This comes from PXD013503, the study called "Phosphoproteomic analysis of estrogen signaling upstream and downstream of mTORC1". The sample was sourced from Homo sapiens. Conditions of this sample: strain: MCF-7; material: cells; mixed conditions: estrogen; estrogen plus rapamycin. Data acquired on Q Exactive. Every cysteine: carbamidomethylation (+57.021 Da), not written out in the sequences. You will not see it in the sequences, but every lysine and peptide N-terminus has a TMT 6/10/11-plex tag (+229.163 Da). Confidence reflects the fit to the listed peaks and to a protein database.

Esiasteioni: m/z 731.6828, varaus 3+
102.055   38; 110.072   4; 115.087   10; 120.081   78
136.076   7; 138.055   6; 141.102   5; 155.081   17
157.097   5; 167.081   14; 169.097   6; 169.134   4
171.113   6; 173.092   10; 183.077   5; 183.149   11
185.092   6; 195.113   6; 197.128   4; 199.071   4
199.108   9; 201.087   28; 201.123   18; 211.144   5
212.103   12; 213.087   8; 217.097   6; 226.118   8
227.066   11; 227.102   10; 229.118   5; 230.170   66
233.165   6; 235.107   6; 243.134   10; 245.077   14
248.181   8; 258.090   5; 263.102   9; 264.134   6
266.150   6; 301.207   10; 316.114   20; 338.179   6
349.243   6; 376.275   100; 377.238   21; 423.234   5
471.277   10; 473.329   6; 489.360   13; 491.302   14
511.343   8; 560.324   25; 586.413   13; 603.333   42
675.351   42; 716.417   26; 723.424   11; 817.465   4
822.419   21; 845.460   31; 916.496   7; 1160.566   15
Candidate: FPELEAEDIFDS(+79.97)DK - 0.99
Monoisotopic mass: 2192.0332 Da; Error: -3.0 ppm; Explained intensity: 73%; Species: Homo sapiens
Ion assignments: 376.275 (y1 +K) | 491.302 (y2 +D) | 377.238 (b1 +F) | 603.333 (b3 +PE) | 716.417 (b4 +L) | 845.460 (b5 +E) | 916.496 (b6 +A) | 1160.566 (b8 +ED) | 560.324 (y3-H3PO4) | 675.351 (y4-H3PO4) | 338.179 (y4-H3PO4²⁺) | 822.419 (y5-H3PO4) | 349.243 (a1) | 817.465 (a5) | 173.092 (internal-EA-CO) | 183.077 (internal-EA-H2O) | 199.108 (internal-PE-CO) | 201.087 (internal-EA) | 201.123 (internal-DI-CO) | 227.066 (internal-ED-H2O) | 227.102 (internal-PE) | 229.118 (internal-DI) | 235.107 (internal-FD-CO) | 243.134 (internal-EL) | 245.077 (internal-ED) | 263.102 (internal-FD) | 316.114 (internal-AED) | 102.055 (imm. E) | 120.081 (imm. F) | 230.170 (intact tag)